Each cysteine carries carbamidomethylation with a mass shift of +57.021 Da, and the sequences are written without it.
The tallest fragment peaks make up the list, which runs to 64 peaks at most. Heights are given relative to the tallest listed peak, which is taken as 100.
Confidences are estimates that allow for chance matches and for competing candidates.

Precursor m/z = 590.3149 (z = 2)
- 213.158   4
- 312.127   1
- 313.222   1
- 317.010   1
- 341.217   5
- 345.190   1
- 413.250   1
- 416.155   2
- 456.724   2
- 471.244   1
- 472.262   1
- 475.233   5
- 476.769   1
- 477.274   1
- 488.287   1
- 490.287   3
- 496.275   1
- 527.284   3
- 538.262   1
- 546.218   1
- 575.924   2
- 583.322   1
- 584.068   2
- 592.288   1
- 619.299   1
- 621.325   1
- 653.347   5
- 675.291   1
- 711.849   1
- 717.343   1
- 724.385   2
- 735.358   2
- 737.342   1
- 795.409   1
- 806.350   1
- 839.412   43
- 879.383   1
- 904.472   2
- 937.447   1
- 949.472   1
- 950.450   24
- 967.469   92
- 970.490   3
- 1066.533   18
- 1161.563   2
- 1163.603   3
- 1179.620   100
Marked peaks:
490.287 y3
653.347 y4
724.385 y5
839.412 y6
967.469 y7
1066.533 y8
213.158 b2
341.217 b3
527.284 b5
904.472 b7
950.450 y7-17
475.233 y7-18^2
313.222 a3
1179.620 precursor
Proposed sequence: IVQDAYK(hib)EK, probability 90%
Elemental formula: C53H86N12O18; Precursor error: -2.6 ppm; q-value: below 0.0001; Protein's organism: Mus musculus; Observed mass: 1178.615 Da; Order taken from the database: E8-K9

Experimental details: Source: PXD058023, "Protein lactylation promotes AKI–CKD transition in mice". Sample source (organism): Mus musculus. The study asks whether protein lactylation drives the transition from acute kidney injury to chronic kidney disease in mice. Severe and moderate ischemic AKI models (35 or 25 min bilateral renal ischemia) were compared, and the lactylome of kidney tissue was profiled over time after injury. Experimental condition: material: kidney. Proteins were digested with trypsin. Acquired on timsTOF Pro. These are deconvoluted peaks, so an ion of higher charge, the precursor included, can appear at its 1+ m/z.